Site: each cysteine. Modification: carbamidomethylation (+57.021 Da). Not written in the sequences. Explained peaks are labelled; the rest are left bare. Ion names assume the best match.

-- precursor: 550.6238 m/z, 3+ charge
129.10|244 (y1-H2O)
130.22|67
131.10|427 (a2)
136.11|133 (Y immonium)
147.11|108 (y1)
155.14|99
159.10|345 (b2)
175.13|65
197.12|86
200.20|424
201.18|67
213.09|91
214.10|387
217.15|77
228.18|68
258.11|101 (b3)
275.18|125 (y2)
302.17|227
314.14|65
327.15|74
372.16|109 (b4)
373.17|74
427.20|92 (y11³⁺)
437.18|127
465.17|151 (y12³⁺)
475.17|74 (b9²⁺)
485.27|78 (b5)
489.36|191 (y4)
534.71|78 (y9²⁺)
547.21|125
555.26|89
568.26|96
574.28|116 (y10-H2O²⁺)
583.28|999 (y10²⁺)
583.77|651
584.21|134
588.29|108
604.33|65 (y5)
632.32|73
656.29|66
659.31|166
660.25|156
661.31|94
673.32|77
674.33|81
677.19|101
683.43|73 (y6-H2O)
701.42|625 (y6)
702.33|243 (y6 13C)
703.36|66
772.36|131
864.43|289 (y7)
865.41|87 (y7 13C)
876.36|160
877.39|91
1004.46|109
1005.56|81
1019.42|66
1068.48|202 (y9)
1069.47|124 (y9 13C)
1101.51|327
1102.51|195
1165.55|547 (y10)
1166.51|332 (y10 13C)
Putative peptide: SAVNIPGM(+15.99)YPDTLKK (99%)
Monoisotopic mass: 1648.8494 Da | Precursor error: +0.1 ppm | Bond coverage: 11 of 14 | Taxon: Trichodesmium erythraeum | Order taken from the database: S1-A2, G7-M8, T12-L13

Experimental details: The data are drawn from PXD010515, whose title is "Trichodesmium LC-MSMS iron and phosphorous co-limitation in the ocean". This sample is of Trichodesmium erythraeum IMS101 origin. Experimental condition: strain: IMS101. Peptides were generated by digestion with trypsin. The spectra were recorded on Orbitrap Fusion. MS2 resolution: low (0.5 m/z tolerance).